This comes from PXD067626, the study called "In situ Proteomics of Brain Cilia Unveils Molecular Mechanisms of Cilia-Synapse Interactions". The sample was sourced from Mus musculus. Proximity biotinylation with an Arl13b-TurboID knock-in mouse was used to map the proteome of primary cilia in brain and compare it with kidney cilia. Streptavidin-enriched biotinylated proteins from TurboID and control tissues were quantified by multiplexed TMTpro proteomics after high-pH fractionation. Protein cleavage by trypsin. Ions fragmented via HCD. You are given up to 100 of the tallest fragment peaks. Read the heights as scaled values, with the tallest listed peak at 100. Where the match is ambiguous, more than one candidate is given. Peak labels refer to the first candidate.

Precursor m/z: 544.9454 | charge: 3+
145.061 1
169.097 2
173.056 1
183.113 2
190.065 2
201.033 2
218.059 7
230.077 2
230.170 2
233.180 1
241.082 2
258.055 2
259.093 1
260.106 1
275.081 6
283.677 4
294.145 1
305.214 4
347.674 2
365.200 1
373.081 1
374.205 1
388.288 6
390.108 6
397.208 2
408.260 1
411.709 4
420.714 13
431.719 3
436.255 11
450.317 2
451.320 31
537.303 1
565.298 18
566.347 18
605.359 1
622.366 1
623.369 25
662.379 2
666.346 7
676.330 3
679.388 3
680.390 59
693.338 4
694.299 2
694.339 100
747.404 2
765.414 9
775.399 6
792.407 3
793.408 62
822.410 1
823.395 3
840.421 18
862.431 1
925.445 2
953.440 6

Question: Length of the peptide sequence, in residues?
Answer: 9 amino acid residues.

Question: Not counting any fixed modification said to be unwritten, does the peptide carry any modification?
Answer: Yes, the peptide is modified: a TMTpro tag on the N-terminus, carbamidomethylation on C5 and a TMTpro tag on K9.

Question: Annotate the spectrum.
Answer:
  451.320 y1 +K[TMTpro]
  566.347 y2 +D
  283.677 y2++
  623.369 y3 +G
  680.390 y4 +G
  840.421 y5 +C[Carbamidomethyl]
  420.714 y5++
  436.255 b1 +[TMTpro]-M
  565.298 b2 +E
  694.339 b3 +E
  793.408 b4 +V
  953.440 b5 +C[Carbamidomethyl]
  605.359 y3-H2O
  662.379 y4-H2O
  822.410 y5-H2O
  823.395 y5-NH3
  411.709 y5-H2O++
  676.330 b3-H2O
  775.399 b4-H2O
  408.260 a1
  537.303 a2
  666.346 a3
  765.414 a4
  925.445 a5
  145.061 GD-CO internal
  173.056 GD internal
  190.065 C[Carbamidomethyl]G-CO internal
  218.059 C[Carbamidomethyl]G internal
  230.077 GGD internal
  241.082 EE-H2O internal
  259.093 EE internal
  260.106 VC[Carbamidomethyl] internal
  275.081 C[Carbamidomethyl]GG internal
  390.108 C[Carbamidomethyl]GGD internal
  305.214 cleaved tag

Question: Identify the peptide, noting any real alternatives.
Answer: [TMTpro]-MEEVC[Carbamidomethyl]GGDK[TMTpro], probability 0.99

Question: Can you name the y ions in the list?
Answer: y1, y2, y3, y4 and y5.

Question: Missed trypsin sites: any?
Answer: The peptide contains none.

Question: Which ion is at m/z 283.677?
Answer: The ion at m/z 283.677 is y2++, corresponding to the last 2 residues (DK), charge 2+.

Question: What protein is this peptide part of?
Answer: Atlastin-1 (Atl1, Q8BH66), residues 371 to 379.